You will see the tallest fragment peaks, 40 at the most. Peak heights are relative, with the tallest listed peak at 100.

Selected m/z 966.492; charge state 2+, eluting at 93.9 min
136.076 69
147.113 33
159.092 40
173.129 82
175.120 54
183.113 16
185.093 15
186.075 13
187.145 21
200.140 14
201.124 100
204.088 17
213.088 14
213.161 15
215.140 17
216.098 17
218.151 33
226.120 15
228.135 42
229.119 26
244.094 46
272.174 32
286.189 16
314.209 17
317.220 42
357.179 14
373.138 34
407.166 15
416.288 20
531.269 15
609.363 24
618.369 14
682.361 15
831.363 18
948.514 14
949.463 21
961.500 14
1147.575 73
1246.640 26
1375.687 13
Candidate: SLLNEEVGEDDIAMVVAK (99%)
Mods: none | Chemical formula: C82H138N20O31S | Theoretical neutral mass: 1930.9558 Da | Backbone bonds with an ion: 11 of 17 | Protein: Chaperone protein ClpB (clpB, Q1PWY3) | Residues: 531-548 | Organism: Kuenenia stuttgartiensis | Precursor neutral mass: 1930.969 Da | Order taken from the database: S1-L2, N4-E5, G8-E9, D10-I12, A13-M14
Fragment assignments:
136.076 69 ?
147.113 33 y1
159.092 40 ?
173.129 82 a2
175.120 54 ?
183.113 16 b2-H2O
185.093 15 ?
186.075 13 ?
187.145 21 ?
200.140 14 y2-H2O
201.124 100 b2
204.088 17 ?
213.088 14 ?
213.161 15 ?
215.140 17 ?
216.098 17 internal NE-CO
218.151 33 y2
226.120 15 ?
228.135 42 internal LN
229.119 26 internal EV
244.094 46 internal NE
272.174 32 ?
286.189 16 ?
314.209 17 b3
317.220 42 y3
357.179 14 internal LNE
373.138 34 internal NEE
407.166 15 ?
416.288 20 y4
531.269 15 ?
609.363 24 ?
618.369 14 y6
682.361 15 ?
831.363 18 ?
948.514 14 ?
949.463 21 ?
961.500 14 y9
1147.575 73 y11
1246.640 26 y12
1375.687 13 y13

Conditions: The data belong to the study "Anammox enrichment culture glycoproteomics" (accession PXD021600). Organisms in this study: Candidatus Kuenenia stuttgartensis and Candidatus Brocadia sapporoensis. Recorded for this sample: material: enrichment culture biomass. Proteolysis was carried out with trypsin. Instrument used: Q Exactive. Fragmentation used: HCD.